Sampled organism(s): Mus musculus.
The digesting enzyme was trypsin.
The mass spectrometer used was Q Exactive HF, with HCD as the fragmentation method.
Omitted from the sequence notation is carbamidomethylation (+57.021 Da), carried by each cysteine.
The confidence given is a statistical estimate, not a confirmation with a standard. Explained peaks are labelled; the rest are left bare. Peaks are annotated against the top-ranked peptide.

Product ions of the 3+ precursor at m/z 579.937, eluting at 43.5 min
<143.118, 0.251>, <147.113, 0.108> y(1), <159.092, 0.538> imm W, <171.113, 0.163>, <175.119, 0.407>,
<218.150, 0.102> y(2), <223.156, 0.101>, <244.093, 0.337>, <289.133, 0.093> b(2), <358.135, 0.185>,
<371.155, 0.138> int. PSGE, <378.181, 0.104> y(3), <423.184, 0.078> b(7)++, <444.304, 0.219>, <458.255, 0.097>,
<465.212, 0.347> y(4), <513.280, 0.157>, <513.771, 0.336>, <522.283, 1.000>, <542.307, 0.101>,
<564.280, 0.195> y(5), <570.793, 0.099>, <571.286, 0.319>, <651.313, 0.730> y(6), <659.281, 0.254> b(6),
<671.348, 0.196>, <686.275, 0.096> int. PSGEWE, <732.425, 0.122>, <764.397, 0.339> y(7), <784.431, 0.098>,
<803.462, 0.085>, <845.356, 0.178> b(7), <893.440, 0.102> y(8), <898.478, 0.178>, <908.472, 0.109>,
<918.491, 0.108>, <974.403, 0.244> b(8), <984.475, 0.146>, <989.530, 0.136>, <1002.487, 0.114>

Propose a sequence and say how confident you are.
CKPSGEWEISVSCAK (near certain)

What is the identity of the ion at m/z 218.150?
The peak at m/z 218.150 is y(2): the last 2 residues (AK), charge 1+.

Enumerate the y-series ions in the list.
y1, y2, y3, y4, y5, y6, y7 and y8.

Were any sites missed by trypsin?
None were missed.